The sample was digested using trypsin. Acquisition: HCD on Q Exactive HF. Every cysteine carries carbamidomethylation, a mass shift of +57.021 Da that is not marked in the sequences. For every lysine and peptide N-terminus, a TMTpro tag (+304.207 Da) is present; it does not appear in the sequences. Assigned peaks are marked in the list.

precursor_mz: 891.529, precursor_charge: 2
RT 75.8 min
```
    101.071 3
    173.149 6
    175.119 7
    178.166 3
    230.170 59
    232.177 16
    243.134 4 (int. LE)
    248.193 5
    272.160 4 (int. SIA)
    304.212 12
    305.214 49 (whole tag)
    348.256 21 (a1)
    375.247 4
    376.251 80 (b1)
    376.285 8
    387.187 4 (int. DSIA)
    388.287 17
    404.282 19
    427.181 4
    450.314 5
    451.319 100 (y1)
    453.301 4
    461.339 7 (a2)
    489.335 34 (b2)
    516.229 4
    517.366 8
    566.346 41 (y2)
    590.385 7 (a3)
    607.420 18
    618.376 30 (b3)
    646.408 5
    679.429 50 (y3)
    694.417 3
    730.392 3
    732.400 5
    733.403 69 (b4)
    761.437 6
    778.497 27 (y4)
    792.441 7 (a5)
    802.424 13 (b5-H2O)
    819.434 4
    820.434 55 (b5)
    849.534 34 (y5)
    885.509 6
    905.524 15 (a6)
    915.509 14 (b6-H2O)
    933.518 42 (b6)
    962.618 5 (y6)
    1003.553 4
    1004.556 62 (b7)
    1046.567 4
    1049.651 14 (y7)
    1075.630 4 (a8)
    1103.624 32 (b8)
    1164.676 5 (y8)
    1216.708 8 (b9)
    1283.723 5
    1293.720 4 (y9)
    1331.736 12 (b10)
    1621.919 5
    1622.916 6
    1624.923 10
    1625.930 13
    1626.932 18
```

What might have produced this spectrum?
ALEDSIAVLDK, probability 99%

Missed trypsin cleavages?
The peptide contains none.